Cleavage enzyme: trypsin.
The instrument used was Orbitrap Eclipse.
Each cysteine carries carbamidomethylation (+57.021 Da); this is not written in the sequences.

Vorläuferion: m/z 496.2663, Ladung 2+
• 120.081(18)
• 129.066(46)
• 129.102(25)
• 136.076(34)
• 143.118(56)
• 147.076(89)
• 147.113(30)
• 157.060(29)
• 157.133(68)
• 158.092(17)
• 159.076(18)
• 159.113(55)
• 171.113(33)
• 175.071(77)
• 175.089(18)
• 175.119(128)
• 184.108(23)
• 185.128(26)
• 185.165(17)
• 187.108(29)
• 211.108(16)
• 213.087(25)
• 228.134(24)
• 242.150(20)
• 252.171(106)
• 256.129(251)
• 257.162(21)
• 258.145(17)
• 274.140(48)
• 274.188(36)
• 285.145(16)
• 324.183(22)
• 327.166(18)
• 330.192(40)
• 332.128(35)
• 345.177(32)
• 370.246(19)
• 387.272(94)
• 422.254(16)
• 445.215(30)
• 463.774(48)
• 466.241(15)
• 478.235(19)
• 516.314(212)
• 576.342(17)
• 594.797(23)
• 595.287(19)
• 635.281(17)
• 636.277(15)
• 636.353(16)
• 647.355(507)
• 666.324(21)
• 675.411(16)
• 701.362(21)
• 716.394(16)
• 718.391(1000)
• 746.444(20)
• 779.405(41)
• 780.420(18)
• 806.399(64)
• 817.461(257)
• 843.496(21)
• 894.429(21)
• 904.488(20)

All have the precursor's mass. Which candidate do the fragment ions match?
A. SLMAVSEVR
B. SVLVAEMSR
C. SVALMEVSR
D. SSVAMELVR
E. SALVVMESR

Which one? D, SSVAMELVR.

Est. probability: 99%
Fragment matches: 143.118 = VA-CO internal, 147.076 = a2+, 157.060 = b2-H2O+, 158.092 = y1-NH3+, 159.113 = SV-CO internal, 171.113 = VA internal, 175.071 = b2+, 175.119 = y1+, 187.108 = SV internal, 256.129 = b3-H2O+, 257.162 = y2-NH3+, 258.145 = SVA internal, 274.140 = b3+, 274.188 = y2+, 324.183 = y5++, 327.166 = b4-H2O+, 332.128 = AME internal, 345.177 = b4+, 370.246 = y3-NH3+, 387.272 = y3+, 445.215 = AMEL internal, 516.314 = y4+, 647.355 = y5+, 701.362 = y6-NH3+, 718.391 = y6+, 817.461 = y7+, 904.488 = y8+